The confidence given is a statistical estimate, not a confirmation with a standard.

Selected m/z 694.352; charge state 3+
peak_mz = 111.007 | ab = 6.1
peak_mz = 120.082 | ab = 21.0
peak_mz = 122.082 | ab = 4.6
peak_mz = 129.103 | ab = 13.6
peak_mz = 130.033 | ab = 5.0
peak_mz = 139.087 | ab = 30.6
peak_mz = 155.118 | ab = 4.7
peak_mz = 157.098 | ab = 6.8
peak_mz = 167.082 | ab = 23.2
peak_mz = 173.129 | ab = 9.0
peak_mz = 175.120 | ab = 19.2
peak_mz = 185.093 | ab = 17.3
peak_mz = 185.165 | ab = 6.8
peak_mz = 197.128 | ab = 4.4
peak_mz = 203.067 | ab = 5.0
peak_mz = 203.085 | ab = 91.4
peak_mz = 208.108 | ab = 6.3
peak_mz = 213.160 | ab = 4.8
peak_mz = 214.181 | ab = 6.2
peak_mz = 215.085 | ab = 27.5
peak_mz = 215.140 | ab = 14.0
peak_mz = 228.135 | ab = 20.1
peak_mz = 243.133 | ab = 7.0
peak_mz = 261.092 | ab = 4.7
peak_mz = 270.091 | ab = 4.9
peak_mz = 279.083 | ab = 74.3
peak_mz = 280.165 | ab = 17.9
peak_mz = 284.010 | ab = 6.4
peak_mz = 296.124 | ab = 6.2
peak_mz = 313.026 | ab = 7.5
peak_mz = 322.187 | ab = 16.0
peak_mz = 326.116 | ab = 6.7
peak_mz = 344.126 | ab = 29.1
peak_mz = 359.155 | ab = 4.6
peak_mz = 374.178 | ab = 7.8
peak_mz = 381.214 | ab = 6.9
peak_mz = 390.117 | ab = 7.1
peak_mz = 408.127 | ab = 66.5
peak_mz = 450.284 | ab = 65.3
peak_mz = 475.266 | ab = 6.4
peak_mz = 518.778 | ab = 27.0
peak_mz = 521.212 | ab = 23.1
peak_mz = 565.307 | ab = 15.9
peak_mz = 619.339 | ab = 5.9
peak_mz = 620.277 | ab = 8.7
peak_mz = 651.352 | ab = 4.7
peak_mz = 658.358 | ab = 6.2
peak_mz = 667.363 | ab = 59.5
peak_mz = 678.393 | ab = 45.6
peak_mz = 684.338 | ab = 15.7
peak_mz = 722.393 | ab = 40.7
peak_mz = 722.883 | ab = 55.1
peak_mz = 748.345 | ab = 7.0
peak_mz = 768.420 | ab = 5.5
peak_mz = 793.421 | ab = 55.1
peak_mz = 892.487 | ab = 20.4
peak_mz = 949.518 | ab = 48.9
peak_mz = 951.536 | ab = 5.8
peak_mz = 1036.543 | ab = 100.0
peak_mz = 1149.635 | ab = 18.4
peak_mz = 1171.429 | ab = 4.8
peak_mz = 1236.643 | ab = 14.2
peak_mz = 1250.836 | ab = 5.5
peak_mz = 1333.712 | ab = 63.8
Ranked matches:
* M(ox)MELVQPSISGVDLDKFR: 70%
* MM(ox)ELVQPSISGVDLDKFR: 30%
These differ only in where the modification sits.
Protein match: Secretagogin (SCGN, O76038)
Taxon: Homo sapiens
Measured neutral mass: 2080.034 Da
Peak labels for the first candidate:
- 120.082: immonium F
- 129.103: internal GV-CO
- 157.098: internal GV
- 167.082: internal PS-H2O
- 175.120: y1
- 185.093: internal PS
- 185.165: internal LV-CO
- 213.160: internal LV
- 215.085: b2-CH4SO
- 215.140: internal EL-CO
- 228.135: internal VQ
- 243.133: internal EL
- 261.092: internal ME
- 279.083: b2
- 322.187: y2
- 344.126: b3-CH4SO
- 359.155: internal SGVD
- 374.178: internal MEL
- 390.117: b3-H2O
- 408.127: b3
- 450.284: y3
- 475.266: y8++
- 518.778: y9++
- 521.212: b4
- 565.307: y4
- 620.277: b5
- 658.358: y12-H2O++
- 667.363: y12++
- 678.393: y5
- 684.338: b6-CH4SO
- 722.393: y13-H2O++
- 722.883: y13-NH3++
- 748.345: b6
- 793.421: y6
- 892.487: y7
- 949.518: y8
- 1036.543: y9
- 1149.635: y10
- 1236.643: y11
- 1333.712: y12

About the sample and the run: Source species: Homo sapiens. Ions fragmented via HCD.